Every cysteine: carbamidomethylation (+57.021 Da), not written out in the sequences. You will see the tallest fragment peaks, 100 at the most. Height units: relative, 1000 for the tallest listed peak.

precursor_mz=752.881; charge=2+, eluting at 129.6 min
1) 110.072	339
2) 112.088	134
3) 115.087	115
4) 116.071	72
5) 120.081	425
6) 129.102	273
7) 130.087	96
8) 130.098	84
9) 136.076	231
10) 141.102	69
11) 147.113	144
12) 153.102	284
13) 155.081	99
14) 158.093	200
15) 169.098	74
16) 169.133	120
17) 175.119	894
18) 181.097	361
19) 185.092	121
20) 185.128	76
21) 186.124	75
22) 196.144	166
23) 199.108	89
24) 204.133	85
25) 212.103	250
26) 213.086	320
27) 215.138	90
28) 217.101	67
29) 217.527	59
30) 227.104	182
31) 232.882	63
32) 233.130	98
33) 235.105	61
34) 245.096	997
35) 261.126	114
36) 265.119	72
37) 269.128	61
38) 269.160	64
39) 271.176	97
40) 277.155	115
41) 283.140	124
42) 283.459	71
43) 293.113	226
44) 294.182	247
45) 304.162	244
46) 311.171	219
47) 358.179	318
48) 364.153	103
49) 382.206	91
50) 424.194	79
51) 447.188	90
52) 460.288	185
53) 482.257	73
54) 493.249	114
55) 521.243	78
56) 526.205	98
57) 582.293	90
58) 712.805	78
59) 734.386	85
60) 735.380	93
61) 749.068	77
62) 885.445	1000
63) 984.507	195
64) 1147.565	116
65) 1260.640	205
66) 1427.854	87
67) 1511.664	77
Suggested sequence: PM[Oxidation]LYVPNVAAEER
Confidence: very strong, 99%
Modified residues: oxidation on M2 | Molecular formula: C66H105N17O21S | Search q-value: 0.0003 | Organism: Chlamydomonas reinhardtii
Fragment annotation: 885.445 y8, 245.096 b2, 175.119 y1, 181.097 b2-CH4SO, 358.179 b3, 294.182 b3-CH4SO, 304.162 y2, 136.076 Y immonium, 311.171 int. VPN, 158.093 y1-NH3, 984.507 y9, 112.088 R-NH3 immonium, 1147.565 y10, 493.249 a4, 382.206 int. PNVA, 582.293 int. PNVAAE, 521.243 b4, 217.101 a2

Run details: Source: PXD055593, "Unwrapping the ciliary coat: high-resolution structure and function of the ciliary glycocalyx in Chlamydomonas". Sample organism: Chlamydomonas reinhardtii. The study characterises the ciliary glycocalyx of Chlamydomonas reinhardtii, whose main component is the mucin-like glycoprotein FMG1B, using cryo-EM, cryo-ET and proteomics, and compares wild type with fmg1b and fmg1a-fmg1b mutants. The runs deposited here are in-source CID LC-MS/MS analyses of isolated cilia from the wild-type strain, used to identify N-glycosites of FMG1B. Conditions of this sample: strain: M32; genotype: wild type; material: isolated cilia. Digestion: trypsin. Instrument used: Q Exactive HF. Fragmentation used: HCD.